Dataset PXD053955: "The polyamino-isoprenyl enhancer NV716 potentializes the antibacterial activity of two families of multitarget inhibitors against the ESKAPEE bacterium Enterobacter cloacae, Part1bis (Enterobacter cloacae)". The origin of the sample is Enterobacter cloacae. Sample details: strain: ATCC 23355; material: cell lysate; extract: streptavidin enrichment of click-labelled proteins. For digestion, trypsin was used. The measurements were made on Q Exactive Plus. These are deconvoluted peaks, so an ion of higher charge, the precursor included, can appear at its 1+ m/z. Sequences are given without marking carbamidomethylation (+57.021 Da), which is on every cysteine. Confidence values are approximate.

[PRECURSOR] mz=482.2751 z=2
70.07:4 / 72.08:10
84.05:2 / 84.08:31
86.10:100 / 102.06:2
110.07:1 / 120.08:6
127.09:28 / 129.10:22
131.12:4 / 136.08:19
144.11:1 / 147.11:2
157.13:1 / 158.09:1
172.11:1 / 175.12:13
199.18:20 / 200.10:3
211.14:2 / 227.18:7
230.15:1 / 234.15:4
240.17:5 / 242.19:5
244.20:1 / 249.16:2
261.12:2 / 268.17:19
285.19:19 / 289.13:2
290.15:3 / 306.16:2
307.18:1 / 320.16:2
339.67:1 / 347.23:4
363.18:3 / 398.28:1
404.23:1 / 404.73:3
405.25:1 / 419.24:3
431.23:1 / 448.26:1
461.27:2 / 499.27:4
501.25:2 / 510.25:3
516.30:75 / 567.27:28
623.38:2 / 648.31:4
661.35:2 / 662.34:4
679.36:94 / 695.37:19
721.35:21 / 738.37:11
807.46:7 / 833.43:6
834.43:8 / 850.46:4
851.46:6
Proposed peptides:
1. LK[Carbamyl]YPLMR (45%)
2. [Carbamyl]-LKYPLMR (45%)
Ions assigned, assuming the first: imm(P) = 70.07, imm(L/I) = 86.10, imm(Y) = 136.08, y1-17 = 158.09, y1 = 175.12, int. PL = 211.14, int. YP = 261.12, b2-17 = 268.17, b2 = 285.19, y2-17 = 289.13, y2 = 306.16, y3 = 419.24, b3-17 = 431.23, b3 = 448.26, y4-17 = 499.27, y4 = 516.30, y5-17 = 662.34, y5 = 679.36, y6-17 = 833.43, y6 = 850.46